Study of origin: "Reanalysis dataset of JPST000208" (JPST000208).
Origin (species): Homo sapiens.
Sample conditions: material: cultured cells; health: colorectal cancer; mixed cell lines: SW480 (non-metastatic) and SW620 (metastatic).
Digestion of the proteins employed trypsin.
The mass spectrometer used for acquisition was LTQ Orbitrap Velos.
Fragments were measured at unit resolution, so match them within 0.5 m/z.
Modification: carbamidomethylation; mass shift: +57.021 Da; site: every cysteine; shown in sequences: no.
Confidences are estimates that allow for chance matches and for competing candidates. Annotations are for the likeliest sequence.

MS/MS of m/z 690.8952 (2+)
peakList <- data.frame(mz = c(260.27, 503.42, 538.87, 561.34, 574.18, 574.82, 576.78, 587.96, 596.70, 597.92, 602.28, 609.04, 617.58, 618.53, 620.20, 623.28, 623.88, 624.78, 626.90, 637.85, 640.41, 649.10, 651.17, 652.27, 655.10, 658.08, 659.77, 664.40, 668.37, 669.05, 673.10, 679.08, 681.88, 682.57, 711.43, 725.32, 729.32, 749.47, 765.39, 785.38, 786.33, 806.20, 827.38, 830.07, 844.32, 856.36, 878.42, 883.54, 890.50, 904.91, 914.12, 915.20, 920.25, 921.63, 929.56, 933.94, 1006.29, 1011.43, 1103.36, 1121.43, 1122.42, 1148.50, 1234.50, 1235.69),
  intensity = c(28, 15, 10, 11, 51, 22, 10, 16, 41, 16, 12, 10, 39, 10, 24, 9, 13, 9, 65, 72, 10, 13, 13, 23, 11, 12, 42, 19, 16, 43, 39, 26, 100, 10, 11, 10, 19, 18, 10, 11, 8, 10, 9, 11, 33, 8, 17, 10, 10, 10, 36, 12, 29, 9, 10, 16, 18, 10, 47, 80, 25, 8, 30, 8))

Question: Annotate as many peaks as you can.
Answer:
| m/z | ion |
|---|---|
| 729.32 | y6 |
| 844.32 | y7 |
| 596.70 | y10^2+ |
| 640.41 | y11^2+ |
| 652.27 | b6 |
| 878.42 | b8 |
| 1006.29 | b9 |
| 1121.43 | b10 |
| 561.34 | b10^2+ |
| 1234.50 | b11 |
| 827.38 | y7-NH3 |
| 1011.43 | y9-H2O |
| 1103.36 | b10-H2O |
| 681.88 | p-H2O^2+ |
| 1122.42 | b10 M+1 |
| 1235.69 | b11 M+1 |

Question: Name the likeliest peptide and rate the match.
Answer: TSYGKDLIKDLK, probability 0.99

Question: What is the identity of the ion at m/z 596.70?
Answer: m/z 596.70: y10^2+, the last 10 residues (YGKDLIKDLK), charge 2+.

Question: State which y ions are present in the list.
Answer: y6, y7, y10 and y11.

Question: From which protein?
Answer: Annexin A7 (ANXA7, P20073), residues 229 to 240.

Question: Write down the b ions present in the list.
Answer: b6, b8, b9, b10 and b11.